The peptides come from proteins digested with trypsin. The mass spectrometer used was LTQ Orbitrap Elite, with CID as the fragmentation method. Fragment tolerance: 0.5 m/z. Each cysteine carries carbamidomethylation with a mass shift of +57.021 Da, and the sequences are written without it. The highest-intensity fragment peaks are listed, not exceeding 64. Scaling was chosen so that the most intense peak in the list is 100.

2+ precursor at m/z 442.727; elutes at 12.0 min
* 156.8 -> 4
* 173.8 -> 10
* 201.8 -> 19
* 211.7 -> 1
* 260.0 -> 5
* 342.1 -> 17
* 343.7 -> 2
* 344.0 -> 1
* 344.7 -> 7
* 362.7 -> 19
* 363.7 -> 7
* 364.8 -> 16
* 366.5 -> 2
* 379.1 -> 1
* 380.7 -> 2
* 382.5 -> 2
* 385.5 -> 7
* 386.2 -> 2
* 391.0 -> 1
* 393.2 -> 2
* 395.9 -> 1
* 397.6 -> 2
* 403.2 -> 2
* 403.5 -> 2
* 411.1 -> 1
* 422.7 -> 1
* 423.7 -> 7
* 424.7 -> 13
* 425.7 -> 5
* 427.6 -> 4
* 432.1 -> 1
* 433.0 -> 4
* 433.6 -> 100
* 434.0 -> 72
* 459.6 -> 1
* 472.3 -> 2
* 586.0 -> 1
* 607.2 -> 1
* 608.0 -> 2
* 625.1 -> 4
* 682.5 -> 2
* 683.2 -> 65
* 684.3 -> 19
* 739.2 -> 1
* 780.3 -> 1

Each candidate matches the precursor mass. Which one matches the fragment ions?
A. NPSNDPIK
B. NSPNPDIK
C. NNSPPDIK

NSPNPDIK, labeled B.

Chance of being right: 95%
Ions assigned:
a2+ 173.8
b2+ 201.8
y2+ 260.0
y6++ 342.1
y7++ 385.5
p-H2O++ 433.6
y4+ 472.3
b6+ 625.1
y6+ 683.2
y6+ M+1 684.3